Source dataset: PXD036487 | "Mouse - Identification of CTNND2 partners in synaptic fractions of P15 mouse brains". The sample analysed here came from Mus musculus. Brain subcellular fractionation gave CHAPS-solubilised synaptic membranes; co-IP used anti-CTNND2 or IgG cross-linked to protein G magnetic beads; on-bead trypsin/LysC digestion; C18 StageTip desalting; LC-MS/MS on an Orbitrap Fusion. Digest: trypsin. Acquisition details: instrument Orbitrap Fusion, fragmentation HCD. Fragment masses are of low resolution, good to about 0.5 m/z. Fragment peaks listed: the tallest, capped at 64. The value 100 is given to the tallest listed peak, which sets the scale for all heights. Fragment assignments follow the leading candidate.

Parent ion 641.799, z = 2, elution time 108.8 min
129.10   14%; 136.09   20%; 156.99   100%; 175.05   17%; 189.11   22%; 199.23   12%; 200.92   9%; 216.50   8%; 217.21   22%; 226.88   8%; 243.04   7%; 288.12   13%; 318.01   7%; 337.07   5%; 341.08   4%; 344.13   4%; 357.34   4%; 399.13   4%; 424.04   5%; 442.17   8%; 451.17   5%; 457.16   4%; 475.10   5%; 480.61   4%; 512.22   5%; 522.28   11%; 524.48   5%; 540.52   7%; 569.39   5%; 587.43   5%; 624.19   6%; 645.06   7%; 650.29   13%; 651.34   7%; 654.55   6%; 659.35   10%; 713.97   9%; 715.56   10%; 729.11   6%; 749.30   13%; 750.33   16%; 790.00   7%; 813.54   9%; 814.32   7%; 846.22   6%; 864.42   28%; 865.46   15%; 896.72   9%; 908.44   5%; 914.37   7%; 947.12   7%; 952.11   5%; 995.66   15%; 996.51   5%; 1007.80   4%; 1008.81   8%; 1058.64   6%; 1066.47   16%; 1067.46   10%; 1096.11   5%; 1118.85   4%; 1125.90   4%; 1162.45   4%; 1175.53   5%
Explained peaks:
| m/z | ion |
|---|---|
| 175.05 | y1 |
| 451.17 | y3 |
| 522.28 | y4 |
| 650.29 | y5 |
| 749.30 | y6 |
| 864.42 | y7 |
| 1066.47 | y9 |
| 217.21 | b2 |
| 288.12 | b3 |
| 156.99 | y1-H2O |
| 1162.45 | y10-NH3 |
| 189.11 | a2 |
| 865.46 | y7 13C |
| 1067.46 | y9 13C |
Candidate peptides: {"CLAMDVQAFER": "99%"}
Modifications: none
Elemental formula: C54H87N15O17S2
Matched intensity: 45%
Bonds covered: 8 of 10
Source protein: cAMP-dependent protein kinase type II-beta regulatory subunit (Prkar2b, P31324)
Residues: 371-381
Taxon: Mus musculus
Measured neutral mass: 1281.583 Da